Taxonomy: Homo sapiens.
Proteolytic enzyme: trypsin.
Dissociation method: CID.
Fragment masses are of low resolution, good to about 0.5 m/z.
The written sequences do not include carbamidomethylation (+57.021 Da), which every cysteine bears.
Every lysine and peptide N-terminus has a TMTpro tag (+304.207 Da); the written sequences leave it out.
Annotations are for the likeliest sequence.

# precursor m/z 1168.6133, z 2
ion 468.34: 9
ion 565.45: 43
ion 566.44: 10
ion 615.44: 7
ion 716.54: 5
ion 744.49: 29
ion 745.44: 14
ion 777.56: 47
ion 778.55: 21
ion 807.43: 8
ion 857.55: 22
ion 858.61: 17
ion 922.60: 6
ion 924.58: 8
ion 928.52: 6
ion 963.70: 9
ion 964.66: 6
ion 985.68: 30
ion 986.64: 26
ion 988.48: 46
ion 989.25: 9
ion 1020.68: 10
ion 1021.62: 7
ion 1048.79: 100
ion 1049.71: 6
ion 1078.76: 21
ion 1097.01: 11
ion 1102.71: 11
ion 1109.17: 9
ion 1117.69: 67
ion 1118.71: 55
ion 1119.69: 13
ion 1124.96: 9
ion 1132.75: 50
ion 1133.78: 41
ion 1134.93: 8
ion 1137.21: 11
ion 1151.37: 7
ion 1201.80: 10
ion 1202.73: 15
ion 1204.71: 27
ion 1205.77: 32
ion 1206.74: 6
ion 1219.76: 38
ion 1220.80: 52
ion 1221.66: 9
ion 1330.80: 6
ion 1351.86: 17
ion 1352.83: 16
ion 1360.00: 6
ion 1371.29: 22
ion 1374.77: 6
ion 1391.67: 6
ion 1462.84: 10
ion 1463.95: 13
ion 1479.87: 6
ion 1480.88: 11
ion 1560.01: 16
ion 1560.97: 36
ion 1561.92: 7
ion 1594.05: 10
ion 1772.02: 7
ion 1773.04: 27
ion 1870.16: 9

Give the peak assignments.
y3	565.45
y5	777.56
y7	963.70
y8	1020.68
y9	1117.69
y10	1204.71
y11	1351.86
y12	1479.87
b1	468.34
b2	615.44
b3	744.49
b4	857.55
b5	985.68
b6	1132.75
b7	1219.76
b11	1560.01
b13	1772.02
y12-17	1462.84
b7-18	1201.80
b7-17	1202.73
a3	716.54
y3 iso1	566.44
b3 iso1	745.44
y5 iso1	778.55
y7 iso1	964.66
y8 iso1	1021.62
y9 iso1	1118.71
b6 iso1	1133.78
y11 iso1	1352.83

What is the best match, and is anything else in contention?
- YFEIQFSPGGEPDGGK (confidence 0.99)

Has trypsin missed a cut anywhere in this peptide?
None.

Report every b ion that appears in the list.
b1, b2, b3, b4, b5, b6, b7, b11 and b13.

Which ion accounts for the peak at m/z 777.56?
The annotation at m/z 777.56 is y5, which stands for the last 5 residues (PDGGK), charge 1+.

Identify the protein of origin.
Unconventional myosin-Ie (MYO1E, Q12965), residues 173 to 188.